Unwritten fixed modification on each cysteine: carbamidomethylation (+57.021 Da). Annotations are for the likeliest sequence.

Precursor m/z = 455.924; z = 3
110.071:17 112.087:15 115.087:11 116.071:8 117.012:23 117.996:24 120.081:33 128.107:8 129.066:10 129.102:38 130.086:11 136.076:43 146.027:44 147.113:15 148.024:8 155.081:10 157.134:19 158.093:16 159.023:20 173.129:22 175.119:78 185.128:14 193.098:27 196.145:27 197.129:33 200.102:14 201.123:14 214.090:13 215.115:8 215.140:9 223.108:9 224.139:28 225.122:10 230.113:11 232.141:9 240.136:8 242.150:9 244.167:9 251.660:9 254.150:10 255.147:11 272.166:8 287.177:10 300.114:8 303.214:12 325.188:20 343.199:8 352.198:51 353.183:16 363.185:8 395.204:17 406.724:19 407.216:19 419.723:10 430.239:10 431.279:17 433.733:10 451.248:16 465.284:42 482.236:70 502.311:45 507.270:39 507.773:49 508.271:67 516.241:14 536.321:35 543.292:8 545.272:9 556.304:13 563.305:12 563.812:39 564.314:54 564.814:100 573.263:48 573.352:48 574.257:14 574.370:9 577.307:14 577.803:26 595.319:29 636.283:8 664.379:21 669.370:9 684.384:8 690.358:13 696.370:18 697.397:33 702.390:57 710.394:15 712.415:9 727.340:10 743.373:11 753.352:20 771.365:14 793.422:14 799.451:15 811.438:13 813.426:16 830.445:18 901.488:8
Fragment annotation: no assignments
Ranked matches: unassigned
Neutral mass: 1364.750 Da

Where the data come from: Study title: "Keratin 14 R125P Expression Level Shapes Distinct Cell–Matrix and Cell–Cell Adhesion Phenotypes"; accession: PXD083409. The sample under study is from Homo sapiens. Experimental condition: material: integrin adhesion complexes from keratinocytes; time: 72 h culture; extract: DTBP-crosslinked integrin adhesion complex isolation, in-gel trypsin digestion. Enzyme: trypsin. Analysis was carried out on Q Exactive HF.